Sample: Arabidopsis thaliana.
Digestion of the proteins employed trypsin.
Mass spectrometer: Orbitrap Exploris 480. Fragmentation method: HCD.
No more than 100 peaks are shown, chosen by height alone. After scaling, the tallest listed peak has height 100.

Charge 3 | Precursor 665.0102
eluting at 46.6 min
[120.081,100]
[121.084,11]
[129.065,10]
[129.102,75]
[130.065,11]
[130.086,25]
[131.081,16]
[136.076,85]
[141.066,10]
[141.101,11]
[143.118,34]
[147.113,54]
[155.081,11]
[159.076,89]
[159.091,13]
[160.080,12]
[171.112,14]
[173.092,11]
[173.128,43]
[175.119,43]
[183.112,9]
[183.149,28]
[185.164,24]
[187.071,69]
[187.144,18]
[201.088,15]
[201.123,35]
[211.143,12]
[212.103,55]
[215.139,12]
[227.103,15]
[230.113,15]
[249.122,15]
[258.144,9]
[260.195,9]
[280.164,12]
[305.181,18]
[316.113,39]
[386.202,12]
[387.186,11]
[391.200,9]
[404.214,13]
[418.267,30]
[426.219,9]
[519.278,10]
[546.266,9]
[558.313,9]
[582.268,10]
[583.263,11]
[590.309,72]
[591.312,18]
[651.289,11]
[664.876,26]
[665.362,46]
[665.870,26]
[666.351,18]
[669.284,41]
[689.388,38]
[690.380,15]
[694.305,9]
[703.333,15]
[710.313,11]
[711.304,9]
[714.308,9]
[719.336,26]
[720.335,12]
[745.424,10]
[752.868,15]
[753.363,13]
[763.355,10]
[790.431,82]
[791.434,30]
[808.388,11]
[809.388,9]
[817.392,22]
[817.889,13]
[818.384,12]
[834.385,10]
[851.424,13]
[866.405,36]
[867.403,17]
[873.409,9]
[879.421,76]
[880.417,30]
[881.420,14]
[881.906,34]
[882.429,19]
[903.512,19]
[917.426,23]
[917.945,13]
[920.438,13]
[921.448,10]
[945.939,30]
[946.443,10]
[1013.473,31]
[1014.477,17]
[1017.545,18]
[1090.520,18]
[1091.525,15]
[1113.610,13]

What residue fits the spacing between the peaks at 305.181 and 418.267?
A difference of 113.086 is observed; it matches leucine or isoleucine (L/I), residue mass 113.084.

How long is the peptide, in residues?
19 residues in total.

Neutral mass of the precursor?
1992.009 Da, obtained as 3 × (m/z − 1.00728).

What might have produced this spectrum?
SLEDHSPLPNITVGDIGTK, confident

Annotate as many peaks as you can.
y1-H2O 129.10, y1-NH3 130.09, y1 147.11, a2 173.13, b2-H2O 183.11, b2 201.12, y5-H2O++ 258.14, y3 305.18, int. DIGT 387.19, y4 418.27, y6 590.31, y6 iso1 591.31, b6 669.28, y7 689.39, y8 790.43, y8 iso1 791.43, a8 851.42, b8 879.42, b8 iso1 880.42, b8 iso2 881.42, y9 903.51, y10 1017.55, b10 1090.52, b10 iso1 1091.53
Likely also present: DAEFFEWQEK [z=2] - b2 187.07, b3 316.11, y3 404.21, y5 719.34, y6 866.41, y7 1013.47